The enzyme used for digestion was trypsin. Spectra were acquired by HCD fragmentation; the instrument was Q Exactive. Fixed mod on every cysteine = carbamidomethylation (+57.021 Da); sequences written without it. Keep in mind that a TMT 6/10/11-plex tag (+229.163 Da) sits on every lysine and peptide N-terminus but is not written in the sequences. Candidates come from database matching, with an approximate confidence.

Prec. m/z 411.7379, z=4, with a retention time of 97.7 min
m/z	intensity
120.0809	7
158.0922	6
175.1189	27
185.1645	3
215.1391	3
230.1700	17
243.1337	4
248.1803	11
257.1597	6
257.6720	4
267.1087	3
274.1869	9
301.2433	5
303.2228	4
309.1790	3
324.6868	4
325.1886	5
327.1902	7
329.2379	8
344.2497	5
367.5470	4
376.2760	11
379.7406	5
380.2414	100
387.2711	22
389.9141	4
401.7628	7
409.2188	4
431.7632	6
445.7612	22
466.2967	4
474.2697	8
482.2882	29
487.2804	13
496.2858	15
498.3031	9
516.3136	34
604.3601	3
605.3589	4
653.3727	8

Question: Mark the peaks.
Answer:
- y1-NH3, 158.0922
- y1, 175.1189
- int EL-CO, 215.1391
- whole tag, 230.1700
- int EL, 243.1337
- y2-NH3, 257.1597
- int HE, 267.1087
- y2, 274.1869
- y5++, 327.1902
- b3++, 380.2414
- y3, 387.2711
- b4++, 445.7612
- b5-H2O++, 487.2804
- b5++, 496.2858
- y4-H2O, 498.3031
- y4, 516.3136
- y5, 653.3727

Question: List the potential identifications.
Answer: KGDMTHELVR
Match confidence: 99%
Competing matches: none close

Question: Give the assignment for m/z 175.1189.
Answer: m/z 175.1189 represents y1, namely the last residue (R), charge 1+.

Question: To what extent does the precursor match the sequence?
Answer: Theory gives m/z 411.7380; the error is then -0.3 ppm.

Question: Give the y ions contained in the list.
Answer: y1, y2, y3, y4 and y5.

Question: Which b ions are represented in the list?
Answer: b3, b4 and b5.